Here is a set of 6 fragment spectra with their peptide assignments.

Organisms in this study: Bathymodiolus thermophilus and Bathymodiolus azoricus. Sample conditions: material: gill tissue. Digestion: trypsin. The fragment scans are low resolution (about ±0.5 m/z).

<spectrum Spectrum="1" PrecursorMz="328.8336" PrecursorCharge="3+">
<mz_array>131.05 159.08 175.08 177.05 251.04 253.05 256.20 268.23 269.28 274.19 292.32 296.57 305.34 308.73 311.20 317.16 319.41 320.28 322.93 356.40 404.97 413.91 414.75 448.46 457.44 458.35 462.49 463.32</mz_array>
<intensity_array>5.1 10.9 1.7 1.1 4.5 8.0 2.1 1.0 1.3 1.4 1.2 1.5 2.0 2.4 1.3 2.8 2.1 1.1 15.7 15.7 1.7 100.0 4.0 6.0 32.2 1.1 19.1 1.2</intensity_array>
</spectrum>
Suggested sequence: ASDGAAHLSR
ID confidence: 99%
Precursor mass error: +0.5 ppm
Assignments: a2 (131.05); b2 (159.08); b3-H2O (256.20); p-H2O^3 (322.93); y7^2 (356.40); y8^2 (413.91); y9^2 (457.44)

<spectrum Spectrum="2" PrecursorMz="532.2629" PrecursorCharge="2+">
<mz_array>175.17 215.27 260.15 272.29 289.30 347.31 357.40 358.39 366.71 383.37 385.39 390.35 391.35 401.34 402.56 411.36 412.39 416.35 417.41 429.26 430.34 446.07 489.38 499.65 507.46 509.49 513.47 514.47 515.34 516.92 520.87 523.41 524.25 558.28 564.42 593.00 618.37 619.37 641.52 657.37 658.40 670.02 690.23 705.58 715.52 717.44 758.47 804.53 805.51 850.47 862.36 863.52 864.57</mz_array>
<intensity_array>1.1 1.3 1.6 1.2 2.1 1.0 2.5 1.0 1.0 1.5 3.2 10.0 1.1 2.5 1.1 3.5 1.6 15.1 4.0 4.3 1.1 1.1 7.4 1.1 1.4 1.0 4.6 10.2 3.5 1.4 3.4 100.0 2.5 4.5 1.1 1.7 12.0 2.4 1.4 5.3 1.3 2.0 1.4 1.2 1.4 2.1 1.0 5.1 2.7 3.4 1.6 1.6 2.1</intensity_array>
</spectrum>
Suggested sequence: QMSVEVTNR
ID confidence: 99%
Precursor mass error: -1.5 ppm
Assignments: y2 (289.30); y3 (390.35); y3 isotope (391.35); b4-NH3 (429.26); b4-NH3 isotope (430.34); y4 (489.38); p-H2O^2 (523.41); b5-NH3 (558.28); y5 (618.37); y5 isotope (619.37); b6-NH3 (657.37); b6-NH3 isotope (658.40); y6 (717.44); y7 (804.53); y7 isotope (805.51)

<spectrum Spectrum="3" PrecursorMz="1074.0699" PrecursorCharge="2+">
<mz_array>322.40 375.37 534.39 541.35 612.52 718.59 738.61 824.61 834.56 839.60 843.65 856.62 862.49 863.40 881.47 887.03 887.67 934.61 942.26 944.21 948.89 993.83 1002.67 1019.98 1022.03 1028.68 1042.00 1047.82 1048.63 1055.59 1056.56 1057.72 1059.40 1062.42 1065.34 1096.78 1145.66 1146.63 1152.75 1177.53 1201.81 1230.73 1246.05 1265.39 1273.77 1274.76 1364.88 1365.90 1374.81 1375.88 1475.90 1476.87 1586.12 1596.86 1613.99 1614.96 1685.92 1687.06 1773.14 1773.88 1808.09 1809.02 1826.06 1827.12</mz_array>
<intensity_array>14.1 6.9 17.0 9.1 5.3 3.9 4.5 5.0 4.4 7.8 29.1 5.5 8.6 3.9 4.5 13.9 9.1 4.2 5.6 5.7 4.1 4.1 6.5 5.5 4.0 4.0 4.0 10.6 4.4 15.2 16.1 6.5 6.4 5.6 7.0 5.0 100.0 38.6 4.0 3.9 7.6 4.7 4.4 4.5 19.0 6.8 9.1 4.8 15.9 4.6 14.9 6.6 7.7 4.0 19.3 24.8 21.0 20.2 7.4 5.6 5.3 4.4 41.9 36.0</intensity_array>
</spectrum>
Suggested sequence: NFLSPITTKPWGSAIPDFR
ID confidence: 99%
Precursor mass error: +1.9 ppm
Assignments: y2 (322.40); b3 (375.37); y4 (534.39); b5-H2O (541.35); y6 (718.59); y13^2 (738.61); y15-H2O^2 (834.56); y15^2 (843.65); b8-H2O (856.62); y8 (862.49); y8 isotope (863.40); y16^2 (887.03); y17-H2O^2 (934.61); b9 (1002.67); p-H2O^2 (1065.34); y10 (1145.66); y10 isotope (1146.63); y11 (1273.77); y11 isotope (1274.76); y12 (1374.81); y12 isotope (1375.88); y13 (1475.90); y13 isotope (1476.87); b15-NH3 (1596.86); b15 (1613.99); y15 (1685.92); y15 isotope (1687.06); y16 (1773.14); b17-H2O (1808.09); b17 (1826.06); b17 isotope (1827.12)

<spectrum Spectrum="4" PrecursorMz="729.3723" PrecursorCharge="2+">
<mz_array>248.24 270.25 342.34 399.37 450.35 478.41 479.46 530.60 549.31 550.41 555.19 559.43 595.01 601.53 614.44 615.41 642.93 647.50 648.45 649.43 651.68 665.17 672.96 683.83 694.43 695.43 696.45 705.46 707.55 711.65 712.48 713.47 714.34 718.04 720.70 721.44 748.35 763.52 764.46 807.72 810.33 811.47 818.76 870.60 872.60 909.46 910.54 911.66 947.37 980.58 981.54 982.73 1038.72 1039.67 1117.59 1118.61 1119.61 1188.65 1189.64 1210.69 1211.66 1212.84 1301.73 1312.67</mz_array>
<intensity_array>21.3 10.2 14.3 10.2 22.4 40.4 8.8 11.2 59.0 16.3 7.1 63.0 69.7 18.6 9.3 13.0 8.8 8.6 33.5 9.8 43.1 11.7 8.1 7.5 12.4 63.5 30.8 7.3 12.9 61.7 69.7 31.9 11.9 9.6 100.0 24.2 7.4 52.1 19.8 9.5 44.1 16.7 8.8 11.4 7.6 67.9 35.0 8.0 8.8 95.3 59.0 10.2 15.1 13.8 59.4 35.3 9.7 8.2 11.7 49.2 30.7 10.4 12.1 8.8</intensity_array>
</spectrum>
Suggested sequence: GVIAHAVDFQGDTK
ID confidence: 99%
Precursor mass error: -0.7 ppm
Assignments: y2 (248.24); b3 (270.25); a5 (450.35); b5 (478.41); b5 isotope (479.46); b6 (549.31); b6 isotope (550.41); y10^2 (559.43); y11^2 (595.01); b7 (648.45); b7 isotope (649.43); y12^2 (651.68); y6 (695.43); y6 isotope (696.45); p-H2O^2 (720.70); b8 (763.52); b8 isotope (764.46); y7 (810.33); y7 isotope (811.47); y8 (909.46); y9 (980.58); y9 isotope (981.54); b10 (1038.72); y10 (1117.59); y10 isotope (1118.61); y11 (1188.65); b12 (1210.69); b12 isotope (1211.66); y12 (1301.73)

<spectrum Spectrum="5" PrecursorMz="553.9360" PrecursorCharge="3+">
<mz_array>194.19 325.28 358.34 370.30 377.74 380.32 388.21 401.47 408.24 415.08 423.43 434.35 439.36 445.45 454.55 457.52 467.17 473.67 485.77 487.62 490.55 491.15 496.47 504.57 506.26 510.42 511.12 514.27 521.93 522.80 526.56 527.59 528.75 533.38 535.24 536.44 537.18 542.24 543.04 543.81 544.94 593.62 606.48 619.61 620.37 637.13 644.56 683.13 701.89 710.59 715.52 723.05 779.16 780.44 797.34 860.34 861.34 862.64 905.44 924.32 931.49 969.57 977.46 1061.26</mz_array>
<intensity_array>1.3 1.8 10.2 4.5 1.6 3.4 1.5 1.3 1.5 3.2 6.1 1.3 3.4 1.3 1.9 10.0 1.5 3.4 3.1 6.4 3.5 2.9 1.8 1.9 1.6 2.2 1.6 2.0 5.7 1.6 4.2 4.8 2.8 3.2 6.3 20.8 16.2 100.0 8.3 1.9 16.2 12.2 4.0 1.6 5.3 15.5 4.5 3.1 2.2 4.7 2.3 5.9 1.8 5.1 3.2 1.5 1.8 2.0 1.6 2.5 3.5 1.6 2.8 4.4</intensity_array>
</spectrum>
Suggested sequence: ESGNSNNELPAGTNKK
ID confidence: 90%
Precursor mass error: +0.1 ppm
Assignments: y7^2 or y10^3 (358.34); b10^2 (521.93); y10^2 (536.44); y11^2 (593.62); y12^2 (637.13); y7 (715.52)

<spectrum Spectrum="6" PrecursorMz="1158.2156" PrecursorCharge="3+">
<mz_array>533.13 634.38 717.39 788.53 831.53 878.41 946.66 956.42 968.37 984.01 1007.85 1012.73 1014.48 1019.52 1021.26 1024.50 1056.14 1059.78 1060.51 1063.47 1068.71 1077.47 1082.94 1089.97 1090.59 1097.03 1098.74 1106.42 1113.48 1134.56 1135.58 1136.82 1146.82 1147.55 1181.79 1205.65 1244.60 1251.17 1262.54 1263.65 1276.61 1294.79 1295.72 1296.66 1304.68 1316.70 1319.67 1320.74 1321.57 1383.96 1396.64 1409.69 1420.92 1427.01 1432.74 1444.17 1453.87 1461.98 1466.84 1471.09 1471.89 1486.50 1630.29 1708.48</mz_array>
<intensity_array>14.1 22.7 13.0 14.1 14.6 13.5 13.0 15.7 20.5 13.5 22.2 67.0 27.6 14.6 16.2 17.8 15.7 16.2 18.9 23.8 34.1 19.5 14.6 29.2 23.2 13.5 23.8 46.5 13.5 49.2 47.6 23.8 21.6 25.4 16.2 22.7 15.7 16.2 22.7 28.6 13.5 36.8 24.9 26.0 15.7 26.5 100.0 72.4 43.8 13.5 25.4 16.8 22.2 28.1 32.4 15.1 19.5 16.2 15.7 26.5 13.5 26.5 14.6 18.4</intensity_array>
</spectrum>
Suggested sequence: TTLHGLGGDDTLIGGSTDDTLIGGAGNDTLTGEDGR
ID confidence: 90%
Precursor mass error: +0.4 ppm
Assignments: y6 (634.38); b21^2 (1021.26); y10-NH3 (1060.51); b11 or b22-H2O^2 (1068.71); y10 (1077.47); y23^2 (1089.97); b23^2 (1106.42); y11 (1134.56); y24^2 (1146.82); b12 (1181.79); y12 (1205.65); y13 (1262.54); b13 (1294.79); b13 isotope (1295.72); y14 (1319.67); y14 isotope (1320.74); y15 (1432.74); b31-H2O^2 (1461.98); b31^2 (1471.09)